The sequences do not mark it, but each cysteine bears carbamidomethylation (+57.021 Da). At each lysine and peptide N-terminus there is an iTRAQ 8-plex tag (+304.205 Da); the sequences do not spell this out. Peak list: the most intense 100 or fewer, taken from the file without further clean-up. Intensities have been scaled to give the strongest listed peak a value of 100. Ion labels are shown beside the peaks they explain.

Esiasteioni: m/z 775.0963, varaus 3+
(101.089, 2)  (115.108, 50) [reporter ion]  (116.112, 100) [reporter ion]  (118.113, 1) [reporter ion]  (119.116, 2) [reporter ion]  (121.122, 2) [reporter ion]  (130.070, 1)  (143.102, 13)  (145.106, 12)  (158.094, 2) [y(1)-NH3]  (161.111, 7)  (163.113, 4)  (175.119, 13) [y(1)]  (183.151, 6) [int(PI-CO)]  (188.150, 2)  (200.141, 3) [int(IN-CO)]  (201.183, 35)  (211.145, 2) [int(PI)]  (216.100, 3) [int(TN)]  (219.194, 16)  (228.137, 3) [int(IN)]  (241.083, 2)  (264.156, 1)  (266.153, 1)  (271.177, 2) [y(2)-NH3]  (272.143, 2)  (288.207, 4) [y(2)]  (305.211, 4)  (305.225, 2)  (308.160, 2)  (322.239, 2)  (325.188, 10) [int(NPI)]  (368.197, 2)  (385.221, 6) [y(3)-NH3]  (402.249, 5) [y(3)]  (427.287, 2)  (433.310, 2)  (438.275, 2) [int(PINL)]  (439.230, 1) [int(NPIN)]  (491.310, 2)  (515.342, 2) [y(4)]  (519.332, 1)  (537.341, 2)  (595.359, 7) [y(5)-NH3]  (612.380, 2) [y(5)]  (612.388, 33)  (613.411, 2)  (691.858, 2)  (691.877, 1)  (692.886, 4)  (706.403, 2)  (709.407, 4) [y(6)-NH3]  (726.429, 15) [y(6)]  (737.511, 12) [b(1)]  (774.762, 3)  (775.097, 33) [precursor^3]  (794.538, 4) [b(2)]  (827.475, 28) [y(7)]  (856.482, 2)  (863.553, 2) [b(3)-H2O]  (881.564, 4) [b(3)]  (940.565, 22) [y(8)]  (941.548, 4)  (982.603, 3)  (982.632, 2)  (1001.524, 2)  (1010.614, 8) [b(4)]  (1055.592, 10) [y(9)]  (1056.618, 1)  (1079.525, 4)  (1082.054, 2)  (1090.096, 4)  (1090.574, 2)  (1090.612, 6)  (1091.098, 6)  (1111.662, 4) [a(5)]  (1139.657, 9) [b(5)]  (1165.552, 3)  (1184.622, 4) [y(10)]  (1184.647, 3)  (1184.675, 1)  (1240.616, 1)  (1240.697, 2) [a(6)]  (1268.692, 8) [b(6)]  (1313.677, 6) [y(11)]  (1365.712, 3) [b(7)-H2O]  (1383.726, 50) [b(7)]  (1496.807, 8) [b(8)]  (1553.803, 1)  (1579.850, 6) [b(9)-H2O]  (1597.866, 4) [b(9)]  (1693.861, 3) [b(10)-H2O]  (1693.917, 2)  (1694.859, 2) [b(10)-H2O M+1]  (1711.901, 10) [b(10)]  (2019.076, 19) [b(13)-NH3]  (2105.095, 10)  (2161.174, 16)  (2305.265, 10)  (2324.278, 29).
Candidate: KGSEEEDITNPINLR (high, 99%)
Elemental formula: C85[13C]14H167N27[15N]2O34
Share of listed intensity explained: 64%
Precursor neutral mass: 2322.267 Da
Residues the ladder does not order: none

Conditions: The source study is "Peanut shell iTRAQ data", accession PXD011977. The sample was taken from Arachis hypogaea. Sample conditions: run type: fraction series; material: shell; extract: high-pH reversed-phase peptide fraction; itraq channels: mixed treatment conditions. The digestion used trypsin. The instrument in this experiment was TripleTOF 5600.